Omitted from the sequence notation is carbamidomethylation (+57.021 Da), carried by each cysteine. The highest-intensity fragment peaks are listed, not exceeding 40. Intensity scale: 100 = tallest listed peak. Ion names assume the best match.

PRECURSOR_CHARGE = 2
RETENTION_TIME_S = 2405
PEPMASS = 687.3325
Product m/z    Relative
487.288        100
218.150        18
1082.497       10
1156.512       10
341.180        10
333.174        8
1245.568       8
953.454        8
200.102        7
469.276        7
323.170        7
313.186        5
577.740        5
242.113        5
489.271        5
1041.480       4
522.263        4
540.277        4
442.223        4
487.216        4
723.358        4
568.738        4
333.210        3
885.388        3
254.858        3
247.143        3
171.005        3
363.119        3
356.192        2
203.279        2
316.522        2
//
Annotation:
218.15  y2+ +AK
333.17  y3+ +N[+0.9840]
489.27  y5+ +GV
723.36  y7+ +YA
953.45  y9+ +TE
1082.50  y10+ +E
1245.57  y11+ +Y
522.26  b4+
885.39  b7+ +EYA
1041.48  b9+ +GV
1156.51  b10+ +N[+0.9840]
Shortlist:
  KYETEYAGVN[+0.9840]AK (prob. 0.99)
PTMs: deamidation on N10
Theoretical neutral mass: 1372.6511 Da
Error: -0.4 ppm
Matched intensity: 31%
Order not shown by the fragments: Y6-A7, G8-V9, A11-K12

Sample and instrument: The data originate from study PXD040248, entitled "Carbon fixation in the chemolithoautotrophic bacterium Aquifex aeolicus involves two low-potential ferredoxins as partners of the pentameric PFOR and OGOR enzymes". Sample from Aquifex aeolicus. Experimental condition: strain: VF5; material: cells; medium: SME mineral medium with H2/CO2 and thiosulfate; time: late exponential phase; extract: soluble fraction. Proteolytic enzyme: trypsin. Peptides were fragmented with HCD and the spectra were recorded on Q Exactive.